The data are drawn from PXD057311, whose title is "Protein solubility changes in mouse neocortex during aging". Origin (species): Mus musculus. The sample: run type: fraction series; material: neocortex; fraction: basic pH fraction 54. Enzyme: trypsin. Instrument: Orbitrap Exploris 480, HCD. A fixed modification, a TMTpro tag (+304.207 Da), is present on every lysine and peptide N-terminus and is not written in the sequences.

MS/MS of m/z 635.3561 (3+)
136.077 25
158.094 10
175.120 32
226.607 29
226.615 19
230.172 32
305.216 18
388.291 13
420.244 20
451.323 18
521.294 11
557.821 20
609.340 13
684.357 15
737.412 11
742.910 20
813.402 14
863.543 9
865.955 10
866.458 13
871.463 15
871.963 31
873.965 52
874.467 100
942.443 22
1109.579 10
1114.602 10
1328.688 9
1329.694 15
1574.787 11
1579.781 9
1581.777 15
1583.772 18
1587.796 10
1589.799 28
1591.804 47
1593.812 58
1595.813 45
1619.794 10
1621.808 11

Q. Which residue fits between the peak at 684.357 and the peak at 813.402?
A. Observed 129.045, residue mass 129.043, matched to glutamate (E).

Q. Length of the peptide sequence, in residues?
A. Residue count: 11.

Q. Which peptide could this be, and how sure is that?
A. DTYEEVKQAGR
Match probability: 0.99

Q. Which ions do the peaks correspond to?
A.
175.120,y1
863.543,y5
742.910,y10 2+
420.244,b1
521.294,b2
684.357,b3
813.402,b4
942.443,b5
737.412,b7 2+
158.094,y1-NH3
136.077,imm(Y)
305.216,whole tag

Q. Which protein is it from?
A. Ethanolamine-phosphate cytidylyltransferase (Pcyt2, Q922E4), residues 124 to 134; number of other genes with the same peptide: 1.